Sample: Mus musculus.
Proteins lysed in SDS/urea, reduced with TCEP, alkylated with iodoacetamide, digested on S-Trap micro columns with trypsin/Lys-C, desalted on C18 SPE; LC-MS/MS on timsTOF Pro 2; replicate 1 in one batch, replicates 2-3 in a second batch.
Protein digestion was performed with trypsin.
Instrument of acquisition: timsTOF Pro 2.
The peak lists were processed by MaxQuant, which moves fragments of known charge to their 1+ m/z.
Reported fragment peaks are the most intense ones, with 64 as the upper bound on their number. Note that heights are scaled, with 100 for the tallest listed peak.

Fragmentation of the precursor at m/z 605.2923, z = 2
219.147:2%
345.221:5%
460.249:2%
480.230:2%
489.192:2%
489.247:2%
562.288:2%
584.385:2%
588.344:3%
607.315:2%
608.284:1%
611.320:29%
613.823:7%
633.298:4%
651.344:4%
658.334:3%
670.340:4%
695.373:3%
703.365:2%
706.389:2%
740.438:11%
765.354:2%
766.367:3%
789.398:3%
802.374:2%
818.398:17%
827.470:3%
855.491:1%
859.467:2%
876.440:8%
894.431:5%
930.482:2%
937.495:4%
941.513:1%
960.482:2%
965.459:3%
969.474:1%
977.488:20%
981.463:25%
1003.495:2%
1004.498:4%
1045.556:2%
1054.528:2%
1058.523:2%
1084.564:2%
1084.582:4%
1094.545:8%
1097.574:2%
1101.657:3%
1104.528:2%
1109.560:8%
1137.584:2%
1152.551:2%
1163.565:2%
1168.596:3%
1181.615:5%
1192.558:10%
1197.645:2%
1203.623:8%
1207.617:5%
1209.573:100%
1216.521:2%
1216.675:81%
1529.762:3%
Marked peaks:
ion	m/z
y3	345.22
y4	460.25
b4-H2O	489.19
y5	588.34
y6	703.37
y7	818.40
y8	981.46
y9	1094.55
prec	1209.57
Candidate peptides:
* DLYDDKDGLR 0.90
Mods: none; Chemical formula: C51H80N14O20; Monoisotopic mass: 1208.5673 Da; Precursor error: +2.2 ppm; Matched intensity: 36%; Bond coverage: 7 of 9; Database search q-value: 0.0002; Neutral mass: 1208.570 Da; Residues the ladder does not order: G8-R10